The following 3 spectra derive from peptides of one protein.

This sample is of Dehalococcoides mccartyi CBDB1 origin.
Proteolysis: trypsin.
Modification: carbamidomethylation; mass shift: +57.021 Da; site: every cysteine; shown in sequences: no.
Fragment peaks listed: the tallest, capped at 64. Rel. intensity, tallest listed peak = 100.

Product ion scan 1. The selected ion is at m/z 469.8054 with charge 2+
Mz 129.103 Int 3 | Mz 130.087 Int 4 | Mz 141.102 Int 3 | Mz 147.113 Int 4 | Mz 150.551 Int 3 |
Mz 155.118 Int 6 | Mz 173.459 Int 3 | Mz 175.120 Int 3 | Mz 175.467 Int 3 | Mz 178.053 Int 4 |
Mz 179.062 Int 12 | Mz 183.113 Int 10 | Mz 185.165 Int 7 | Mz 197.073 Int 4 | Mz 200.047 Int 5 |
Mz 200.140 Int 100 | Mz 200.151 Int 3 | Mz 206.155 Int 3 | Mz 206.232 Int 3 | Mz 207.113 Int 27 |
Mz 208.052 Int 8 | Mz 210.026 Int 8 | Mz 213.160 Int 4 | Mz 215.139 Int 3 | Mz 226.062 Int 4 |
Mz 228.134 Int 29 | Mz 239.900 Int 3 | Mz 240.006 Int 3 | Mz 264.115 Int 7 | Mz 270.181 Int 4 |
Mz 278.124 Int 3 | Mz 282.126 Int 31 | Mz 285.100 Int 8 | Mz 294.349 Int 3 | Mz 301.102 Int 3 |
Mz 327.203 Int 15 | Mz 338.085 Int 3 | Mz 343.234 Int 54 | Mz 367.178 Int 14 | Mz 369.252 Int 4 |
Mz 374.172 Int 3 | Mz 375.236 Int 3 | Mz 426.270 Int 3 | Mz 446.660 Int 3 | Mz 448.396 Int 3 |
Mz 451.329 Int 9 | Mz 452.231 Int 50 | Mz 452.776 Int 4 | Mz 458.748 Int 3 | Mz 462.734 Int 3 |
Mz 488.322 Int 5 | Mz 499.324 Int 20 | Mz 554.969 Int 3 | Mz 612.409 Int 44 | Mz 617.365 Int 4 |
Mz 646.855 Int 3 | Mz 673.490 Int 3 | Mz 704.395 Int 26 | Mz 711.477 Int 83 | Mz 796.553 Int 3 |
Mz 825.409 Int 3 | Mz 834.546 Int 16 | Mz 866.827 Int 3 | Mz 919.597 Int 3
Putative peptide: NIVLGVPVK
Confidence in the match: confident, 99%
Interpreted peaks:
y_1 147.113
y_3 343.234
y_5 499.324
y_6 612.409
y_7 711.477
b_2 228.134
b_3 327.203
y_1-H2O 129.103
y_1-NH3 130.087
a_2 200.140
IV-CO internal 185.165
IV internal 213.160
VLG internal 270.181
VLGV internal 369.252

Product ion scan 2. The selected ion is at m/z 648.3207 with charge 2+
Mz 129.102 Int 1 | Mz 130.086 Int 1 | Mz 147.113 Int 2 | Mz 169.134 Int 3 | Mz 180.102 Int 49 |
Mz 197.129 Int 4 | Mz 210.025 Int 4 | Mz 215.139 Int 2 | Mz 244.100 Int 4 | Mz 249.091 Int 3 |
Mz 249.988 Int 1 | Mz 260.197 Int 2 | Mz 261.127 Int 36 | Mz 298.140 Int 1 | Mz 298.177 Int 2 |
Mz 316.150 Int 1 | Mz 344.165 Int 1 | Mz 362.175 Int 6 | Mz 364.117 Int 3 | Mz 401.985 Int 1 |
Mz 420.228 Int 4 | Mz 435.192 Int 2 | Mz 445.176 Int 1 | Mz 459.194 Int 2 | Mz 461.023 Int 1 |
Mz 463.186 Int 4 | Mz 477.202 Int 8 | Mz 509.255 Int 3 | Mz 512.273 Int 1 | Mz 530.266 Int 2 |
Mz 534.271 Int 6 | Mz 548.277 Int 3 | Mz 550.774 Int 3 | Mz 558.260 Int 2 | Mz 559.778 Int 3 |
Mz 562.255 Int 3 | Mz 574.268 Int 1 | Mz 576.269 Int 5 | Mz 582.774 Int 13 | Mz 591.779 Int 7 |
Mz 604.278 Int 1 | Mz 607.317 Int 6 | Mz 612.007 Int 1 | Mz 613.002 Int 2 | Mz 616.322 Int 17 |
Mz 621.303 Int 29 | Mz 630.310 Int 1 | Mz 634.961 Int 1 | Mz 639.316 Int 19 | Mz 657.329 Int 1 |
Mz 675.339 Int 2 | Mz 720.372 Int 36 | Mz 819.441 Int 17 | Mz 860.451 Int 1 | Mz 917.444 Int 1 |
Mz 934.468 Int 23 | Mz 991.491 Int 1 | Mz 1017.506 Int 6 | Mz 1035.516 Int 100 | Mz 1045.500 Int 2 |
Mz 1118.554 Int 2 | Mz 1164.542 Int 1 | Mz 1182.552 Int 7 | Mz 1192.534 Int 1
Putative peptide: IM(+15.99)TDVVSNCLK
Confidence in the match: confident, 99%
Interpreted peaks:
y_1 147.113
y_2 260.197
y_3 420.228
y_4 534.271
y_5 621.303
y_6 720.372
y_7 819.441
y_8 934.468
y_9 1035.516
y_10 1182.552
y_10^2+ 591.779
b_2 261.127
b_3 362.175
b_4 477.202
b_5 576.269
b_6 675.339
y_1-H2O 129.102
y_1-NH3 130.086
y_5-NH3 604.278
y_8-NH3 917.444
y_9-H2O 1017.506
y_9-H2O^2+ 509.255
y_10-CH4SO 1118.554
y_10-H2O 1164.542
y_10-CH4SO^2+ 559.778
y_10-H2O^2+ 582.774
b_2-CH4SO 197.129
b_3-CH4SO 298.177
b_3-H2O 344.165
b_4-H2O 459.194
b_5-CH4SO 512.273
b_5-H2O 558.260
b_6-H2O 657.329
a_5 548.277
parent-CH4SO^2+ 616.322
parent-H2O^2+ 639.316
M(+15.99)T internal 249.091
TDV-H2O internal 298.140
TDV internal 316.150
M(+15.99)TD internal 364.117
M(+15.99)TDV internal 463.186

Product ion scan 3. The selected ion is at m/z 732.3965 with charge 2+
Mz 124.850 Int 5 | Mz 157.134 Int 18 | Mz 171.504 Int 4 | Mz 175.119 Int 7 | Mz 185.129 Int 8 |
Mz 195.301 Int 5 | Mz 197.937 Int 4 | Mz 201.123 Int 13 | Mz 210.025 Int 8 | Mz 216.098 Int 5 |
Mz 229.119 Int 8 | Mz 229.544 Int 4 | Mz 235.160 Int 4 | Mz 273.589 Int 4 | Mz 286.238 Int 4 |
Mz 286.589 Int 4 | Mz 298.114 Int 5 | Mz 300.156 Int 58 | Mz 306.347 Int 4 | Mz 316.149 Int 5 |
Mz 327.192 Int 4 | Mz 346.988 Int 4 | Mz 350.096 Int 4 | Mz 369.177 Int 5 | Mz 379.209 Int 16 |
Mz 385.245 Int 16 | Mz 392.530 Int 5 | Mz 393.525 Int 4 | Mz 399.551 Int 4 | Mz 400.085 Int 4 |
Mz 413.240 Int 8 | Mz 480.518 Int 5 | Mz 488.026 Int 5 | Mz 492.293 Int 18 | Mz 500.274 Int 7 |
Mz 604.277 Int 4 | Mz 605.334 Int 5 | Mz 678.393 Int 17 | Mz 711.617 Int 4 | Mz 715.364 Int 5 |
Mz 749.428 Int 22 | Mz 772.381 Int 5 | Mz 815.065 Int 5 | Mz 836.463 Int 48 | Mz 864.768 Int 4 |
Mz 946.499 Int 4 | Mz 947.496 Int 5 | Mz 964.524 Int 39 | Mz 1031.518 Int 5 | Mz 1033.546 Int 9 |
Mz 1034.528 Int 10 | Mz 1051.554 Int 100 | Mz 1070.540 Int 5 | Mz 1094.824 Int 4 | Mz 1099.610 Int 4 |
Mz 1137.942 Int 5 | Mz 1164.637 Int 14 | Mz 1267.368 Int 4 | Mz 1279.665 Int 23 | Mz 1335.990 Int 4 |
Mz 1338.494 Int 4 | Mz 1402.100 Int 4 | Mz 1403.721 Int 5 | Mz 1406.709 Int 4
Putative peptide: ALDISQSASVLGFR
Confidence in the match: confident, 99%
Interpreted peaks:
y_1 175.119
y_3 379.209
y_4 492.293
y_6 678.393
y_7 749.428
y_8 836.463
y_9 964.524
y_10 1051.554
y_11 1164.637
y_12 1279.665
b_2 185.129
b_3 300.156
b_4 413.240
b_5 500.274
b_7 715.364
y_9-NH3 947.496
y_10-H2O 1033.546
y_10-NH3 1034.528
a_2 157.134
a_4 385.245
IS internal 201.123
SQ internal 216.098
LD internal 229.119
DIS internal 316.149

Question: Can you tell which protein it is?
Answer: Malate dehydrogenase (mdh, Q3ZZJ7).

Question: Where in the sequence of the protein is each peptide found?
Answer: ALDISQSASVLGFR (42-55), IMTDVVSNCLK (97-107), NIVLGVPVK (261-269).

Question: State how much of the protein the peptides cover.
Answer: 34 of 307 residues; coverage 11%.